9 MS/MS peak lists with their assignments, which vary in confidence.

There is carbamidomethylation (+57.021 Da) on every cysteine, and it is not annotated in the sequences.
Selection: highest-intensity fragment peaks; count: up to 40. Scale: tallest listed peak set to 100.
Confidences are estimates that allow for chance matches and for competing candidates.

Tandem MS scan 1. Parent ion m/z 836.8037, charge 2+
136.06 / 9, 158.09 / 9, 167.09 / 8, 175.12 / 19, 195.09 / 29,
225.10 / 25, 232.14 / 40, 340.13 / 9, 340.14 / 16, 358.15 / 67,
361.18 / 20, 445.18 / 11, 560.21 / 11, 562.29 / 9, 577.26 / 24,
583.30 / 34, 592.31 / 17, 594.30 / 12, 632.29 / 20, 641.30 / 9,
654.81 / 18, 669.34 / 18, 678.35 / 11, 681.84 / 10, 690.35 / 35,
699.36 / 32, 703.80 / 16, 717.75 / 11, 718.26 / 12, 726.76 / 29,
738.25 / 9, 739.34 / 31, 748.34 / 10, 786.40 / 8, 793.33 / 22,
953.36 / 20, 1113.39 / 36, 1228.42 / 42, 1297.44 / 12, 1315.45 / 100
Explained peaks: 175.12 (y1), 232.14 (y2), 361.18 (y3), 577.26 (y5), 793.33 (y7), 953.36 (y8), 1113.39 (y9), 1228.42 (y10), 1315.45 (y11), 726.76 (y12 2+), 358.15 (b3), 445.18 (b4), 560.21 (b5), 158.09 (y1-NH3), 1297.44 (y11-H2O), 717.75 (y12-H2O 2+), 340.14 (b3-H2O), 167.09 (internal-GH-CO), 195.09 (internal-GH), 225.10 (internal-HS), 340.13 (internal-HSD), 718.26 (y12-H2O 2+ M+1)
Possible peptides:
* YGHSDCCSQ(+0.98)SEEGR (confidence 0.99)
PTMs: deamidation on Q9; Calculated mass: 1671.5889 Da; Explained intensity: 65%

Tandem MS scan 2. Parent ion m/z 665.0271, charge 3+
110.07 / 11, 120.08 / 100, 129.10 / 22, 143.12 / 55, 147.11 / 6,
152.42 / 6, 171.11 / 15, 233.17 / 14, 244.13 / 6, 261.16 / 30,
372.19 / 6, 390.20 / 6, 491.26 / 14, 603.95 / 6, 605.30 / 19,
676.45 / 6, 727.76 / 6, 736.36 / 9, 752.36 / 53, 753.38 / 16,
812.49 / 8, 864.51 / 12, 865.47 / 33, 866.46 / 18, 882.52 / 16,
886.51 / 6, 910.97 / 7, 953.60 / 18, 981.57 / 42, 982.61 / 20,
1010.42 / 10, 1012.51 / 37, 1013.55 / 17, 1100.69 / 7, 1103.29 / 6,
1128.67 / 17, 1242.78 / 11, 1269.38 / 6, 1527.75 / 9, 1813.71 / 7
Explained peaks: 147.11 (y1), 261.16 (y2), 390.20 (y3), 752.36 (y6), 1012.51 (y8), 171.11 (b2), 981.57 (b9), 129.10 (y1-H2O), 244.13 (y2-NH3), 372.19 (y3-H2O), 865.47 (b8-NH3), 143.12 (a2), 110.07 (immonium H), 120.08 (immonium F)
Possible peptides:
* GLLHRAFSVFLFNTENK (confidence 0.90)
PTMs: none; Calculated mass: 1992.0581 Da; Explained intensity: 59%

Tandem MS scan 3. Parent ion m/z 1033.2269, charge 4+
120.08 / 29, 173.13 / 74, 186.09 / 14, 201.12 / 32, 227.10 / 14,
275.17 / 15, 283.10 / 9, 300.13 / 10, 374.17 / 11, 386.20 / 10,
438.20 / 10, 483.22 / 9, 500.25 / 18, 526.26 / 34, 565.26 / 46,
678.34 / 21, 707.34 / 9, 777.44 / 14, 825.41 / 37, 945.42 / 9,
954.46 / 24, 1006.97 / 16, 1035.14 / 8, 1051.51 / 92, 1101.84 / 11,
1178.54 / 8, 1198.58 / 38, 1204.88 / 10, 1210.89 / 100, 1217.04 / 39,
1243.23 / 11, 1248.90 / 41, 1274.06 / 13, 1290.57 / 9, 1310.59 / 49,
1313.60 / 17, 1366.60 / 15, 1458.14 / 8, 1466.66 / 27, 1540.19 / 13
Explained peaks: 565.26 (y5), 678.34 (y6), 825.41 (y7), 954.46 (y8), 1051.51 (y9), 526.26 (y9 2+), 1198.58 (y10), 1313.60 (y11), 1006.97 (y18 2+), 1035.14 (y27 3+), 1101.84 (y29 3+), 1178.54 (y31 3+), 1210.89 (y32 3+), 1248.90 (y33 3+), 1310.59 (y35 3+), 201.12 (b2), 386.20 (b4), 500.25 (b5), 945.42 (b17 2+), 1466.66 (b27 2+), 1540.19 (b28 2+), 483.22 (b5-NH3), 1458.14 (b27-NH3 2+), 173.13 (a2), 186.09 (internal-GQ), 227.10 (internal-PE), 300.13 (internal-GQN), 374.17 (internal-FPE), 120.08 (immonium F)
Possible peptides:
* SLGQNPTEAELRDMMSEIDRDGNGTVDFPEFLGMMAR (confidence 0.90)
PTMs: none; Calculated mass: 4128.8649 Da; Explained intensity: 84%

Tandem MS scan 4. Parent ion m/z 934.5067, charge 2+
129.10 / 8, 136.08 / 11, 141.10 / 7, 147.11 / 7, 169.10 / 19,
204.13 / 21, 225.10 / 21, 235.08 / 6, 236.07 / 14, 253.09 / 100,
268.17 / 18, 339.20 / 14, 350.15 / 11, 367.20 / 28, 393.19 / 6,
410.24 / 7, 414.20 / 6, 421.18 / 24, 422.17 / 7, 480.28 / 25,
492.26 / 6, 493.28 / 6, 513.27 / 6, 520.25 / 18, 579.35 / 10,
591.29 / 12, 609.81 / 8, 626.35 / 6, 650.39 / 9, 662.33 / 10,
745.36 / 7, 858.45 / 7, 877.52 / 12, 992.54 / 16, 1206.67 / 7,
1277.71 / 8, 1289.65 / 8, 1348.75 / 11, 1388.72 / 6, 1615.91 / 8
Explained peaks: 147.11 (y1), 204.13 (y2), 367.20 (y3), 480.28 (y4), 579.35 (y5), 650.39 (y6), 877.52 (y8), 992.54 (y9), 1206.67 (y11), 1277.71 (y12), 1348.75 (y13), 1615.91 (y16), 253.09 (b2), 350.15 (b3), 421.18 (b4), 520.25 (b5), 591.29 (b6), 662.33 (b7), 609.81 (b12 2+), 1289.65 (b13), 1388.72 (b14), 129.10 (y1-H2O), 235.08 (b2-H2O), 745.36 (b8-H2O), 858.45 (b9-H2O), 225.10 (a2), 393.19 (a4), 492.26 (a5), 141.10 (internal-PA-CO), 169.10 (internal-PA), 268.17 (internal-PAV), 339.20 (internal-PAVA), 410.24 (internal-PAVAA), 414.20 (internal-N(+0.98)NLA), 136.08 (immonium Y)
Possible peptides:
* DHPAVAATLN(+0.98)NLAVLYGK (confidence 0.98)
PTMs: deamidation on N10; Calculated mass: 1866.9840 Da; Explained intensity: 93%

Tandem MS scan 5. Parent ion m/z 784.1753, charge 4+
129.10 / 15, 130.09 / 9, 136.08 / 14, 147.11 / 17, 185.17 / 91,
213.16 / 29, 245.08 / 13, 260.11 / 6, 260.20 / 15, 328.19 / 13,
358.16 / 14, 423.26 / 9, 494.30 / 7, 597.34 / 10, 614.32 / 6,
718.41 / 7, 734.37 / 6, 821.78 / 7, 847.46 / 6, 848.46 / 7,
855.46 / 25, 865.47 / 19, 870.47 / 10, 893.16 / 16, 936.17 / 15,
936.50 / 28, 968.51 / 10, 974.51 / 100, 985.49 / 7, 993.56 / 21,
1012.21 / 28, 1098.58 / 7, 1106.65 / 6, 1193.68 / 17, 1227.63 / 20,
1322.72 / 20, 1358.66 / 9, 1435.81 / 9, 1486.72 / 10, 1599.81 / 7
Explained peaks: 147.11 (y1), 260.20 (y2), 423.26 (y3), 494.30 (y4), 865.47 (y7), 993.56 (y8), 1106.65 (y9), 1193.68 (y10), 597.34 (y10 2+), 1322.72 (y11), 1435.81 (y12), 718.41 (y12 2+), 821.78 (y21 3+), 855.46 (y22 3+), 893.16 (y23 3+), 936.17 (y24 3+), 974.51 (y25 3+), 1012.21 (y26 3+), 213.16 (b2), 328.19 (b3), 129.10 (y1-H2O), 130.09 (y1-NH3), 847.46 (y7-H2O), 185.17 (a2), 245.08 (internal-DE), 260.11 (internal-MQ), 358.16 (internal-LDE), 136.08 (immonium Y), 936.50 (y24 3+ M+1)
Possible peptides:
* VLDELTLARADLEMQIESLKEELAYLK (confidence 0.99)
PTMs: none; Calculated mass: 3132.6628 Da; Explained intensity: 85%

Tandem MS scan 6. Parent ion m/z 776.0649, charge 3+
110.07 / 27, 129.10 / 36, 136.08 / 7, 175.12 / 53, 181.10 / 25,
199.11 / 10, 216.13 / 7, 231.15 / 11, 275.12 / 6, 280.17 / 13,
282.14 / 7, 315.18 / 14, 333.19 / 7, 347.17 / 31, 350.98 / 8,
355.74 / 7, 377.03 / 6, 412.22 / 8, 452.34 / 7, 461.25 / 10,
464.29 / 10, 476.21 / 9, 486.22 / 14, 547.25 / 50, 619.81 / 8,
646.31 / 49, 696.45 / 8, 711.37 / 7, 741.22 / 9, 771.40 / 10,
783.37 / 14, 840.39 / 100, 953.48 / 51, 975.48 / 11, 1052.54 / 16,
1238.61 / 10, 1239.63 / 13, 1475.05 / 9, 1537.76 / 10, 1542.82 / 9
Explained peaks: 175.12 (y1), 347.17 (y3), 476.21 (y4), 547.25 (y5), 646.31 (y6), 783.37 (y7), 840.39 (y8), 953.48 (y9), 1052.54 (y10), 1238.61 (y12), 619.81 (y12 2+), 1537.76 (y15), 1542.82 (b15), 771.40 (b7-NH3), 181.10 (internal-PT-H2O), 199.11 (internal-PT), 412.22 (internal-PTVN), 486.22 (internal-PTTGE), 110.07 (immonium H)
Possible peptides:
* KTFPTVNPTTGEVIGHVAEGDR at M+1 (confidence 0.85)
PTMs: none; Calculated mass: 2324.1761 Da; Explained intensity: 70%

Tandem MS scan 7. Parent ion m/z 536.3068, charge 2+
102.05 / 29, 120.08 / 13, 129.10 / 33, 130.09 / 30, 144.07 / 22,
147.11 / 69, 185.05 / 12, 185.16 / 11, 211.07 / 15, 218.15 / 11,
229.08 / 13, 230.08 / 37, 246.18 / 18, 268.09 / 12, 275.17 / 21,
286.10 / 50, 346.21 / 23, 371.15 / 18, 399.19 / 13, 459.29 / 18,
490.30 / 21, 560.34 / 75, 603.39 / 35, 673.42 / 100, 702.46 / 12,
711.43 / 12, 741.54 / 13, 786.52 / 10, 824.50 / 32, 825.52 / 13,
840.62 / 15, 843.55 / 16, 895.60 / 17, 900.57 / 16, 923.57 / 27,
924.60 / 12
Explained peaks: 147.11 (y1), 218.15 (y2), 275.17 (y3), 346.21 (y4), 459.29 (y5), 560.34 (y6), 673.42 (y7), 786.52 (y8), 229.08 (b2), 286.10 (b3), 399.19 (b4), 129.10 (y1-H2O), 130.09 (y1-NH3), 825.52 (y9-H2O), 211.07 (b2-H2O), 268.09 (b3-H2O), 144.07 (a1), 102.05 (immonium E)
Possible peptides:
* (+42.01)-EGGLLTLAGAK (confidence 0.99)
PTMs: acetylation on the N-terminus; Calculated mass: 1070.5972 Da; Explained intensity: 62%

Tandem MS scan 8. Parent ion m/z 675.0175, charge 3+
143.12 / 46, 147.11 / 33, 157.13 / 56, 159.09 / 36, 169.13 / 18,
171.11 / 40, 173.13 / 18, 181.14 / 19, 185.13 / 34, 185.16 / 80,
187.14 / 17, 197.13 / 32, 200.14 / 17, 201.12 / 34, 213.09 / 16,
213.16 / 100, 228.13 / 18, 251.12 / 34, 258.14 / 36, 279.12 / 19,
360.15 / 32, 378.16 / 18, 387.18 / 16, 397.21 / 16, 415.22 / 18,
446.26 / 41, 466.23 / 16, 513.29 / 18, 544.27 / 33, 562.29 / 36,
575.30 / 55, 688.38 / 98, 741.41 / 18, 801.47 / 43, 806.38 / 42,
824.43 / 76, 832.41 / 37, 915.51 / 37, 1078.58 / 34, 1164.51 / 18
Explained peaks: 147.11 (y1), 446.26 (y4), 575.30 (y5), 688.38 (y6), 801.47 (y7), 915.51 (y8), 1078.58 (y9), 832.41 (y15 2+), 213.16 (b2), 258.14 (y2-H2O), 185.16 (a2), 143.12 (internal-GL-CO), 171.11 (internal-GL), 200.14 (internal-NI-CO), 228.13 (internal-NI)
Possible peptides:
* VLFPGN(+0.98)STQYNILEGLEK (confidence 0.60)
* VLFPGNSTQ(+0.98)YNILEGLEK (confidence 0.35)

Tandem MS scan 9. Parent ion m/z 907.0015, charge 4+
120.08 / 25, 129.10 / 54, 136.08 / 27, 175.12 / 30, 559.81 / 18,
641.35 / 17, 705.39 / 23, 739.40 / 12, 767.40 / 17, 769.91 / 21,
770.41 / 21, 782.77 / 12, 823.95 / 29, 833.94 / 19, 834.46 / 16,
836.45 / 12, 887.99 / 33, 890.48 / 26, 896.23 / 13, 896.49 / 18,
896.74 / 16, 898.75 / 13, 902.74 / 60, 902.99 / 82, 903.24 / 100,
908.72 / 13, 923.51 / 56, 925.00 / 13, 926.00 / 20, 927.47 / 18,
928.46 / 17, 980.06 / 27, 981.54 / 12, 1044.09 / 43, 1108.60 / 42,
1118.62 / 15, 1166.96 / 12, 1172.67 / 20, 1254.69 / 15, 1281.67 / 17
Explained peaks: 175.12 (y1), 767.40 (y13 2+), 823.95 (y14 2+), 887.99 (y15 2+), 923.51 (y16 2+), 980.06 (y17 2+), 1044.09 (y18 2+), 1108.60 (y19 2+), 739.40 (y19 3+), 1172.67 (y20 2+), 836.45 (y21 3+), 1118.62 (b10), 559.81 (b10 2+), 1281.67 (b11), 641.35 (b11 2+), 705.39 (b12 2+), 769.91 (b13 2+), 833.94 (b14 2+), 890.48 (b15 2+), 926.00 (b16 2+), 1254.69 (b22 2+), 981.54 (b17-NH3 2+), 902.74 (parent-NH3 4+), 120.08 (immonium F), 136.08 (immonium Y), 770.41 (b13 2+ M+1), 902.99 (parent-NH3 4+ M+1), 903.24 (parent-NH3 4+ M+2)
Possible peptides:
* KGMFRTVGQLYKEQLAKLMATLRNTNPNFVR (confidence 0.90)
PTMs: none; Calculated mass: 3623.9545 Da; Explained intensity: 80%

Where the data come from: The sample originates from Homo sapiens. Digested with trypsin. Fragmentation = HCD.